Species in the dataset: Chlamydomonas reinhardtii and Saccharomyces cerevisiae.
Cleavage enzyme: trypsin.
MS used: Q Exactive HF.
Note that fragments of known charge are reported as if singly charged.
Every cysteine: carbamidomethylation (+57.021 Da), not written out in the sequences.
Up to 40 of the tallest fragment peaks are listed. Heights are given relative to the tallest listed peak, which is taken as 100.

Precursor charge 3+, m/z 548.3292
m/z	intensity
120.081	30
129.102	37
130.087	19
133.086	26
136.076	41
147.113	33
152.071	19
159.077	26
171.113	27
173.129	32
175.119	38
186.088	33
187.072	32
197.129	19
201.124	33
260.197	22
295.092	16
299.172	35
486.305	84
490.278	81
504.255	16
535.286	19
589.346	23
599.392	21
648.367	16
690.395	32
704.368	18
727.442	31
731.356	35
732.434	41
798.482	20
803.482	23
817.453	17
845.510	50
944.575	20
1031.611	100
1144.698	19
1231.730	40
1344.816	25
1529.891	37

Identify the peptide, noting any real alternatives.
LGQLSISVITKNELK
ID confidence: confident

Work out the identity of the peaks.
y1-H2O at 129.102, y1-NH3 at 130.087, y1 at 147.113, b2 at 171.113, y2 at 260.197, b3 at 299.172, y7 at 845.510, y8 at 944.575, y9 at 1031.611, y10 at 1144.698, y11 at 1231.730, y12 at 1344.816, y14 at 1529.891

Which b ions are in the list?
b2 and b3.